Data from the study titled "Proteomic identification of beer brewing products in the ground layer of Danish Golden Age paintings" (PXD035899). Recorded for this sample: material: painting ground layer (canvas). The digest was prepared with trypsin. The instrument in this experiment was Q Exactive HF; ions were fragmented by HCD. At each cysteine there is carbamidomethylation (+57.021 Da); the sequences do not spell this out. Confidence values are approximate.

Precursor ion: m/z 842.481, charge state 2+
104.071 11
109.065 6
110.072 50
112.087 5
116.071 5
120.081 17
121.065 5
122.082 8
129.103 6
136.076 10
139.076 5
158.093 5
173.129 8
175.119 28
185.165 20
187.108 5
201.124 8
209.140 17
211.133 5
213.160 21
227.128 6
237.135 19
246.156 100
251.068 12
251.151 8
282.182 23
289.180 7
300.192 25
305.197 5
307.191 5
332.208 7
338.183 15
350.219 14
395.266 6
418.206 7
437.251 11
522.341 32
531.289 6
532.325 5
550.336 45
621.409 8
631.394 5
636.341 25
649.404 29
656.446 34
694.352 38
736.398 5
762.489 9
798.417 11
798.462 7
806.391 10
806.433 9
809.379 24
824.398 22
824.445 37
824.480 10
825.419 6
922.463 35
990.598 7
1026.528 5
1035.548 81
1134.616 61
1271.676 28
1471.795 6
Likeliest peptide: VLSLHVLLDYLGDAR - confident
PTMs: none; Chemical formula: C77H126N20O22; Bonds covered: 12 of 14; Measured neutral mass: 1682.947 Da; Stretches of unproven order: V1-L2, G12-D13
Labelled peaks: y(1) (175.119), y(2) (246.156), y(4) (418.206), y(5) (531.289), y(6) (694.352), y(7) (809.379), y(8) (922.463), y(9) (1035.548), y(10) (1134.616), y(11) (1271.676), y(11) 2+ (636.341), y(13) (1471.795), y(13) 2+ (736.398), b(2) (213.160), b(3) (300.192), b(5) (550.336), b(6) (649.404), b(7) (762.489), b(9) (990.598), y(1)-NH3 (158.093), b(3)-H2O (282.182), b(4)-H2O (395.266), b(5)-H2O (532.325), b(6)-H2O (631.394), a(2) (185.165), a(5) (522.341), a(6) (621.409), int LS-CO (173.129), int LS (201.124), int HV-CO (209.140), int HV (237.135), int LH (251.151), int SLH (338.183), int LHV (350.219), int SLHV (437.251), Imm-H (110.072), Imm-R-NH3 (112.087), Imm-Y (136.076)